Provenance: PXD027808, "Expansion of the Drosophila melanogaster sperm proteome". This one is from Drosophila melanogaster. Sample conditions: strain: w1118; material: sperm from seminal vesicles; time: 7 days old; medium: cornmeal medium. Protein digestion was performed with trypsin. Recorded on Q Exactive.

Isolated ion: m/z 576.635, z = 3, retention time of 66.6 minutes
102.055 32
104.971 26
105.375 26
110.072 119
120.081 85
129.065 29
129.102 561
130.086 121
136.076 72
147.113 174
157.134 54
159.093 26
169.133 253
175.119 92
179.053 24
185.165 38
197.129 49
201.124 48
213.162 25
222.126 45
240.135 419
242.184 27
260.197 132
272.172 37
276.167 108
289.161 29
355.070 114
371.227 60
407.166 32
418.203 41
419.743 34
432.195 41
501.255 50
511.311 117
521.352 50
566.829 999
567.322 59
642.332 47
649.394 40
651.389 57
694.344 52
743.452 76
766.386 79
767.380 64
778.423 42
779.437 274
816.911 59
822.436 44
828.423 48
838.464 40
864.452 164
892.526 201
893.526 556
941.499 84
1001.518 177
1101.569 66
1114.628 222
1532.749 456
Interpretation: PVTGC[Carbamidomethyl]LVHGLYIEGGR (85%); or none of these (15%)
Chemical formula: C76H122N22O22S | Matched intensity: 17% | Backbone bonds with an ion: 7 of 15 | Stretches of unproven order: P1-V2, T3-V7, G9-L10, Y11-I12
Interpreted peaks: imm. E at 102.055, imm. H at 110.072, imm. Y at 136.076, a2 at 169.133, y1 at 175.119, b2 at 197.129, y3 at 289.161, y4 at 418.203, y9²⁺ at 501.255, y6 at 694.344, y14²⁺ at 766.386, b8 at 864.452, y9 at 1001.518